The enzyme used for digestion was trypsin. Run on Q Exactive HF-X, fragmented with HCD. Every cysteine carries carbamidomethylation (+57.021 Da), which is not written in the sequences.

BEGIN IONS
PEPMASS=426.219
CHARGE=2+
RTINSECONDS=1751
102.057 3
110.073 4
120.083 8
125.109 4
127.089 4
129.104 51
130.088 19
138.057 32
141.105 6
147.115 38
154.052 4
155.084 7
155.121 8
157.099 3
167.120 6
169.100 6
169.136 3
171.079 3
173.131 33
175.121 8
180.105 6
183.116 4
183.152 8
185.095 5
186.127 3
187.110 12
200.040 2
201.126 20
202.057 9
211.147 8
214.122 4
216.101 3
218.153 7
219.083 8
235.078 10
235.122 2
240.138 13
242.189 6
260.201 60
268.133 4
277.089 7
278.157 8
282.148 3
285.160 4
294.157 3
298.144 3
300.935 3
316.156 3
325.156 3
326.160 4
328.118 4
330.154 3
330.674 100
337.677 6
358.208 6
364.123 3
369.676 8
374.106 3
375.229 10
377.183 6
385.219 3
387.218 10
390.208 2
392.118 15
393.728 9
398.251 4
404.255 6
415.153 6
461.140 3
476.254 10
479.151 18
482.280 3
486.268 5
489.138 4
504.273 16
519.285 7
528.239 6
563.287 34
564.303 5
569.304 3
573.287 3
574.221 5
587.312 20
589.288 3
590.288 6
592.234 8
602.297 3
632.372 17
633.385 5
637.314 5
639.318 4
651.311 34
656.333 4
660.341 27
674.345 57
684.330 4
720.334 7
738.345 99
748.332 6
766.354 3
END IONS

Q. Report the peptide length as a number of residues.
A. Residue count: 7.

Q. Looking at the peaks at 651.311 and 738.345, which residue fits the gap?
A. Gap of 87.034 observed, consistent with residue mass 87.032 for serine (S).

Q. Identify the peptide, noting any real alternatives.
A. LSM(+15.99)EDLK (prob. 0.99)

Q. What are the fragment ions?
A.
102.06	immonium E
129.10	y1-H2O
130.09	y1-NH3
147.12	y1
173.13	a2
183.12	b2-H2O
201.13	b2
242.19	y2-H2O
260.20	y2
294.16	y5-CH4SO^2+
326.16	y5^2+
330.15	b3-H2O
337.68	y6-CH4SO^2+
364.12	internal SM(+15.99)E
369.68	y6^2+
374.11	internal M(+15.99)ED-H2O
375.23	y3
392.12	internal M(+15.99)ED
479.15	internal SM(+15.99)ED
486.27	y4-H2O
504.27	y4
528.24	b5-CH4SO
574.22	b5-H2O
587.31	y5-CH4SO
592.23	b5
651.31	y5
674.35	y6-CH4SO
720.33	y6-H2O
738.35	y6

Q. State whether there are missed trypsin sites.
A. No.